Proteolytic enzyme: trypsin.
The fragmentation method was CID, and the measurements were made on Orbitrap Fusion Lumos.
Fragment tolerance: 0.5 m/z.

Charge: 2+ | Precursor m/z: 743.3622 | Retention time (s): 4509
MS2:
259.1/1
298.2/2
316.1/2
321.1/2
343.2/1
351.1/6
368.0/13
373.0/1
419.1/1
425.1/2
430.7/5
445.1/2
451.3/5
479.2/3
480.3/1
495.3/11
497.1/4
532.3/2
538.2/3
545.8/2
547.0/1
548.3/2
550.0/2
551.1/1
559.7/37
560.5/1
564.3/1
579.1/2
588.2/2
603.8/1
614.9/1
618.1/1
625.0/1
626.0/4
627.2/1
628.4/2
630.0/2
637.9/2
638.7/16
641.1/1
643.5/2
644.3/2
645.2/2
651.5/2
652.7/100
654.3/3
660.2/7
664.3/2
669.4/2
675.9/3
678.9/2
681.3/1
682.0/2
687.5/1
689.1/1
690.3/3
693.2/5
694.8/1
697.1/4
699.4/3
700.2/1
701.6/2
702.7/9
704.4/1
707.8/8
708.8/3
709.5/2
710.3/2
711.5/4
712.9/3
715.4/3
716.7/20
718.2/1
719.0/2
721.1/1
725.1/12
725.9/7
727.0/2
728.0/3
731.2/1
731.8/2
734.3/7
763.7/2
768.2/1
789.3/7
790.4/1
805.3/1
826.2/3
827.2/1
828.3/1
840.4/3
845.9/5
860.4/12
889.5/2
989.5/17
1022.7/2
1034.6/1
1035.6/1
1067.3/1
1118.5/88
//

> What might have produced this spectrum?
(+304.21)-NLQEAEEWY
Confidence in the match: 99%

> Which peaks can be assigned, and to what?
- y2, 368.0
- y3, 497.1
- y5, 697.1
- y6, 826.2
- b2, 532.3
- b3, 660.2
- b4, 789.3
- b5, 860.4
- b6, 989.5
- b7, 1118.5
- parent-H2O++, 734.3
- b4 isotope, 790.4
- y6 isotope, 827.2

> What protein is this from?
Vimentin (VIM, P08670), residues 283 to 291 (shared; other genes: 1).

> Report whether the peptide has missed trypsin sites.
Missed sites: 0.